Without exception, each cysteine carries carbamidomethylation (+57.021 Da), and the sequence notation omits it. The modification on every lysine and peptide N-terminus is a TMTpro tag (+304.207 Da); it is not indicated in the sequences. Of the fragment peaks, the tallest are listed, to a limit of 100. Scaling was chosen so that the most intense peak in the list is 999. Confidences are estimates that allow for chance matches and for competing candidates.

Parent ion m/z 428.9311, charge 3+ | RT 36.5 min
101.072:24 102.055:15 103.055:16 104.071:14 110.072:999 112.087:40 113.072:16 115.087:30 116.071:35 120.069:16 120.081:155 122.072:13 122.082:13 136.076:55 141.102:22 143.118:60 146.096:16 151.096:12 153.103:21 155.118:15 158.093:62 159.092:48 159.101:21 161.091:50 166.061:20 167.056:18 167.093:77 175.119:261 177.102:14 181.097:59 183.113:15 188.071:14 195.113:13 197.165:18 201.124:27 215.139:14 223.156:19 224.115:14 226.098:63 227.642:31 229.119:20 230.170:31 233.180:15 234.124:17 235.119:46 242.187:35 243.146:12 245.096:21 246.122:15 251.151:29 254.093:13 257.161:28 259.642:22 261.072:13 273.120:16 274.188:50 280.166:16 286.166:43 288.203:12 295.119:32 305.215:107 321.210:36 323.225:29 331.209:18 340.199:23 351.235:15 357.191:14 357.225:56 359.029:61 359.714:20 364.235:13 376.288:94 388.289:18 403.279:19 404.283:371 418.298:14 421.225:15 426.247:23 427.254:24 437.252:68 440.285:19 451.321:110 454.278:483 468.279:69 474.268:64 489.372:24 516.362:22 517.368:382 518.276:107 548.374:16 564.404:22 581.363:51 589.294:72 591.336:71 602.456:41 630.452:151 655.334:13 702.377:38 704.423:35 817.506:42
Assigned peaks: 175.119 y1 +R, 274.188 y2 +V, 421.225 y3 +M(ox), 518.276 y4 +P, 259.642 y4^2, 655.334 y5 +H, 404.283 b1 +V, 517.368 b2 +L, 630.452 b3 +L, 158.093 y1-NH3, 257.161 y2-NH3, 357.225 y3-CH4SO, 454.278 y4-CH4SO, 227.642 y4-CH4SO^2, 591.336 y5-CH4SO, 704.423 y6-CH4SO, 817.506 y7-CH4SO, 376.288 a1, 489.372 a2, 602.456 a3, 223.156 int. LH-CO, 235.119 int. HP, 245.096 int. PM(ox), 251.151 int. LH, 364.235 int. LLH, 110.072 imm H, 112.087 imm R-NH3, 305.215 intact tag
Peptide: VLLHPM(ox)VR (0.99)
Chemical formula: C52[13C]7H102N14[15N]2O13S
Mass error: +0.5 ppm
Matched intensity: 62%
Bond coverage: 7 of 7
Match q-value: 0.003
Protein: Valine--tRNA ligase, mitochondrial (VARS2, Q5ST30)
Protein positions: 645-652
Organism: Homo sapiens
Neutral mass: 1283.771 Da
Stretches of unproven order: none

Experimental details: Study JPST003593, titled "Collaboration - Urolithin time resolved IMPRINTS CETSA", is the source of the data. Material from Homo sapiens was analysed. Proteins were subjected to digestion with trypsin. Peptides were fragmented with HCD and the spectra were recorded on Q Exactive.